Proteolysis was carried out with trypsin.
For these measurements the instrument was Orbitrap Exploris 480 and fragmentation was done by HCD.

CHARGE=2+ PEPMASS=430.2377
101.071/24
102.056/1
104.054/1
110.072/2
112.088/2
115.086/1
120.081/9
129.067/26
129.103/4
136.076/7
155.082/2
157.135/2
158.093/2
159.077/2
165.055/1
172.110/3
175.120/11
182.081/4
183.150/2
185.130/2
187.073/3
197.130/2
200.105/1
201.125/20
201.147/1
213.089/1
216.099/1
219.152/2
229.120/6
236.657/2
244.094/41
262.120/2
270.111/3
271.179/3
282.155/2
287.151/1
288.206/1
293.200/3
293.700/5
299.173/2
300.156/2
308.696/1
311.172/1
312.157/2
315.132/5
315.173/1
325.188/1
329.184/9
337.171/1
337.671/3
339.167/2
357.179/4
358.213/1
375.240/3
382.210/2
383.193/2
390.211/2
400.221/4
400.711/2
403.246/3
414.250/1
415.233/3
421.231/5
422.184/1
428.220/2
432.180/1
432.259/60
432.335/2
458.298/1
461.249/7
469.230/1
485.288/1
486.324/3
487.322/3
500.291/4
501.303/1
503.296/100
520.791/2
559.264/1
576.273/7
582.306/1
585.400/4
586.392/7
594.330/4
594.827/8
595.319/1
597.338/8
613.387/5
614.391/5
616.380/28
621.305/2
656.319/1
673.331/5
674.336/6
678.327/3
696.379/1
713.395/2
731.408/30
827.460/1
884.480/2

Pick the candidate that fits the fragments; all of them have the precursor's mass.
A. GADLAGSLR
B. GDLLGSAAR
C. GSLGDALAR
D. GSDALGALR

A, peptide GADLAGSLR.

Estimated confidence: 99%
Matched peaks: 101.071 is a2, 112.088 is immonium R-NH3, 129.067 is b2, 157.135 is internal LA-CO, 158.093 is y1-NH3, 159.077 is internal AD-CO, 175.120 is y1, 185.130 is internal LA, 187.073 is internal AD, 201.125 is internal SL, 216.099 is a3, 229.120 is internal DL, 244.094 is b3, 271.179 is y2-NH3, 288.206 is y2, 300.156 is internal ADL, 308.696 is y6^2, 329.184 is a4, 339.167 is b4-H2O, 357.179 is b4, 358.213 is y3-NH3, 375.240 is y3, 400.221 is a5, 414.250 is y4-H2O, 415.233 is y4-NH3, 421.231 is parent-H2O^2, 428.220 is b5, 432.259 is y4, 485.288 is y5-H2O, 503.296 is y5, 616.380 is y6, 713.395 is y7-H2O, 731.408 is y7